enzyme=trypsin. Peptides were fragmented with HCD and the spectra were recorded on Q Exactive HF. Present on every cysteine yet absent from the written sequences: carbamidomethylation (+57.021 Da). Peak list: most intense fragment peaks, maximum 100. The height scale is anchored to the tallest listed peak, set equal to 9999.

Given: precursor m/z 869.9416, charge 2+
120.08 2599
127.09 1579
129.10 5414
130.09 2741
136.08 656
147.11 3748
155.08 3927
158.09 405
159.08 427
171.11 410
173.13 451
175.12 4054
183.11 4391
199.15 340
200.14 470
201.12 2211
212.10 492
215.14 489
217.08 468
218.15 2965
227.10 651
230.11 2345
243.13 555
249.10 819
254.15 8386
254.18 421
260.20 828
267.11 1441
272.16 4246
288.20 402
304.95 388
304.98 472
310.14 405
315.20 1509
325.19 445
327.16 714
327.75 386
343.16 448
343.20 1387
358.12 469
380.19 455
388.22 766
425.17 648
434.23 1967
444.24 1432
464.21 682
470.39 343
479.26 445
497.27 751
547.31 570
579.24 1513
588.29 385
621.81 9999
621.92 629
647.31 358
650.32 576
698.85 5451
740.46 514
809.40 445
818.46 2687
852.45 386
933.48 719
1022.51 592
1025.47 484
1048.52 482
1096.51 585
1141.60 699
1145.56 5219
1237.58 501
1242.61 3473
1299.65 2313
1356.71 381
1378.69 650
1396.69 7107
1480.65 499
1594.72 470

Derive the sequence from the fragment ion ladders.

The precursor is at m/z 869.9416, its charge is 2+, and its neutral mass is 1737.869 Da.

y series, read from the C-terminus, beginning at water plus a proton (19.018):
y1 147.11: +128.09 = K
y2 218.15: +71.04 = A
y4 434.23: +216.08 = a gap, perhaps D + T, or E + S
y5 547.31: +113.08 = L/I
y 818.46: +271.15 = residues left unassigned
y 933.48: +115.02 = D
y 1048.52: +115.04 = D
y 1145.56: +97.04 = P
y 1242.61: +97.05 = P
y 1299.65: +57.04 = G
y 1396.69: +97.04 = P
Interval from the last y ion to the full peptide (MH+): 342.19 = a gap, perhaps R + W

Beginning at a proton (1.007), read the b ions from the N-terminus:
b2 201.12: +200.11 = a gap, perhaps L/I + S, or T + V
b3 272.16: +71.04 = A
b4 343.20: +71.04 = A
b6 497.27: +154.07 = a gap, perhaps G + P

That gives [gap 200.11]AAPGPPDD[gap 271.15]L[gap 216.08]AK; these steps do not settle the rest. L = Leu or Ile.

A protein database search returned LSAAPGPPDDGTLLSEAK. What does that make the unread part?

LS weighs 200.116, for the gap of 200.11.
GTL weighs 271.153, for the gap of 271.15.
SE weighs 216.075, for the gap of 216.08.
Calculated mass 1737.878 Da; observed 1737.869 Da.

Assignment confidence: very strong, 99%
Ions assigned: 147.11 y1+; 218.15 y2+; 434.23 y4+; 547.31 y5+; 818.46 y8+; 933.48 y9+; 1048.52 y10+; 1145.56 y11+; 1242.61 y12+; 621.81 y12++; 1299.65 y13+; 650.32 y13++; 1396.69 y14+; 698.85 y14++; 201.12 b2+; 272.16 b3+; 343.20 b4+; 497.27 b6+; 129.10 y1-H2O+; 130.09 y1-NH3+; 200.14 y2-H2O+; 1378.69 y14-H2O+; 183.11 b2-H2O+; 254.15 b3-H2O+; 325.19 b4-H2O+; 479.26 b6-H2O+; 173.13 a2+; 315.20 a4+; 127.09 int(PG-CO); 155.08 int(PG); 159.08 int(SA); 212.10 int(SAA-H2O); 215.14 int(TL); 217.08 int(SE); 230.11 int(SAA); 327.16 int(SAAP); 464.21 int(PGPPD); 579.24 int(PGPPDD)